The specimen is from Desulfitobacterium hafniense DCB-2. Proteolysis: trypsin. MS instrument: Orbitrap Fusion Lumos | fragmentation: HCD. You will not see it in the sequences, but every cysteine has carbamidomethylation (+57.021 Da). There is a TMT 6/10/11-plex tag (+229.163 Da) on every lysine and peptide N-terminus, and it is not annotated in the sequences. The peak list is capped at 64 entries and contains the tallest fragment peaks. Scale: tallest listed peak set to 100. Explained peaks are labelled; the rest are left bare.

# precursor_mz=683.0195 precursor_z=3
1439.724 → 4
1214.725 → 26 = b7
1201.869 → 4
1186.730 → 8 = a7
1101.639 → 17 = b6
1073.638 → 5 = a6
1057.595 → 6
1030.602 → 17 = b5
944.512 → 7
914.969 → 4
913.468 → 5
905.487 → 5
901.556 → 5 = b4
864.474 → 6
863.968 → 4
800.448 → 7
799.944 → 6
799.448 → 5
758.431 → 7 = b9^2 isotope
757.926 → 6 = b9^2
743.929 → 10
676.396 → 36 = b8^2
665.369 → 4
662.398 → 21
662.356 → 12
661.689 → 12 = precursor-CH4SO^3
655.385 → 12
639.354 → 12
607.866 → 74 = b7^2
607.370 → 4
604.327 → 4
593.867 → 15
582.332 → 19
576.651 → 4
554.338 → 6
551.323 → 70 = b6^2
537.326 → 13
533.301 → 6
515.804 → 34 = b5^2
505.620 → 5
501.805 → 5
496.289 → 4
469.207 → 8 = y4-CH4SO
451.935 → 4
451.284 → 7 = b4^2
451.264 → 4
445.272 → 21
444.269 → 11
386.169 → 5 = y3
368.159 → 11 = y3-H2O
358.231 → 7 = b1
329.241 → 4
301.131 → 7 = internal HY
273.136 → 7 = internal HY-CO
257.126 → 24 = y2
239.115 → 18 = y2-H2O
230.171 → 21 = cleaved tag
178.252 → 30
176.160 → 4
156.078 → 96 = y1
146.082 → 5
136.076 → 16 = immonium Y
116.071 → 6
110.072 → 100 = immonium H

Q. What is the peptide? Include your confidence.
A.
1. QKGEEALHYM(+15.99)ETH - 0.99